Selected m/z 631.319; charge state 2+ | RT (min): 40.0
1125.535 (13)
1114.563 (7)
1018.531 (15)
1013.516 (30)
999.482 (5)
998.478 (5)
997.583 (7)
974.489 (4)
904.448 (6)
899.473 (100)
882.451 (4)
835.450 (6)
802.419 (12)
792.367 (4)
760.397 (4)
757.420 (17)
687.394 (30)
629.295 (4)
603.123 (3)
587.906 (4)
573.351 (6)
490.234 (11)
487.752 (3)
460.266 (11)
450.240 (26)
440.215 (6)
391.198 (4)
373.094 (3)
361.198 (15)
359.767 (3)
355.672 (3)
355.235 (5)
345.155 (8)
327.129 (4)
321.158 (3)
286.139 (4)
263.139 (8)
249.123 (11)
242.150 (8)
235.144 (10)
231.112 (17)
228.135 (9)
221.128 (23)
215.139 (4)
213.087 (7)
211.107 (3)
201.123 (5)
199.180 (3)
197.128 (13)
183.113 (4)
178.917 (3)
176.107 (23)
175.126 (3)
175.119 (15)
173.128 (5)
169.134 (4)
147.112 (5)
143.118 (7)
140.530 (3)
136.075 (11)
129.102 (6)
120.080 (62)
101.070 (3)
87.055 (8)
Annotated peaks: y(1) = 175.119, y(2) = 361.198, y(3) = 460.266, y(4) = 573.351, y(5) = 687.394, y(6) = 802.419, y(7) = 899.473, y(7)++ = 450.240, y(8) = 1013.516, y(9) = 1114.563, b(2) = 249.123, y(7)-NH3 = 882.451, b(2)-H2O = 231.112, b(3)-H2O = 345.155, a(2) = 221.128, internal PD = 213.087, internal NL = 228.135, internal NPD = 327.129, internal PDNL = 440.215, imm. N = 87.055, imm. F = 120.080
Peptide call: FTNPDNLVWR, 99%
Mods: none
Monoisotopic mass: 1260.6251 Da
Bond coverage: 9 of 9
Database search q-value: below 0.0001
Residues the ladder does not order: none

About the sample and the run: Sampled organism(s): Prevotella intermedia ATCC 25611 = DSM 20706. The protein sample was treated with trypsin for digestion. The spectra were recorded on Orbitrap Fusion Lumos.